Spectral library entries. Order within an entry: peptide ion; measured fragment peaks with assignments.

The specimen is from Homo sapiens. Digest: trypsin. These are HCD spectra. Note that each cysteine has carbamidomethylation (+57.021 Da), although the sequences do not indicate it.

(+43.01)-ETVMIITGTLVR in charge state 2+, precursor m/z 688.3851
299.236/100
281.226/85
759.470/46 = y7
373.170/45 = b3
1003.596/44 = y9
872.555/35 = y8
355.160/34 = b3-H2O
256.092/32 = b2-H2O
317.247/29
274.102/28 = b2
646.388/27 = y6
120.081/23
545.340/21 = y5
255.210/19
504.212/18 = b4
173.055/17 = b1
175.119/16 = y1
173.128/15 = int(TV-CO)
201.123/13 = int(TV)
327.165/13
129.102/10
379.730/9
199.148/8
273.221/8
136.075/7
101.071/7
110.071/7
229.155/7
147.113/6
102.055/6 = immonium E
617.297/5 = b5
201.087/5
345.176/5 = a3
1102.664/5 = y10
217.137/5 = int(MI-CO)
145.061/5 = a1
335.656/5
159.092/5
211.146/5
1203.711/4 = y11
213.162/4
488.320/4 = y4
169.133/4
197.128/4 = int(IT-H2O)
424.201/4
297.222/4
215.139/4 = int(IT)
335.156/4
199.108/4
425.196/4
274.186/4 = y2
309.151/4
130.086/4
173.092/3
213.087/3
104.053/3 = immonium M
245.131/3 = int(MI)
371.222/3
171.115/3
362.206/3
143.117/3
326.652/3
548.280/3
318.654/3
332.163/3 = int(TVM)
187.145/3 = int(IT-CO)
609.828/3
130.065/3
412.322/3
227.177/3 = int(II)
933.478/2
260.139/2
229.118/2
312.154/2
391.176/2
199.180/2 = int(II-CO)
183.112/2 = int(TV-H2O)
379.221/2
257.160/2 = y2-NH3
225.163/2
326.151/2
129.066/2
486.200/2 = b4-H2O
168.069/2
166.086/2
387.271/2 = y3
221.945/2
231.116/2 = int(VM)
183.149/2
185.164/2
394.310/2
329.181/2
446.324/2
629.358/2 = y6-NH3
309.648/2
761.468/2
427.198/2
407.183/2
671.349/2
112.087/2 = immonium R-NH3
ID confidence: confident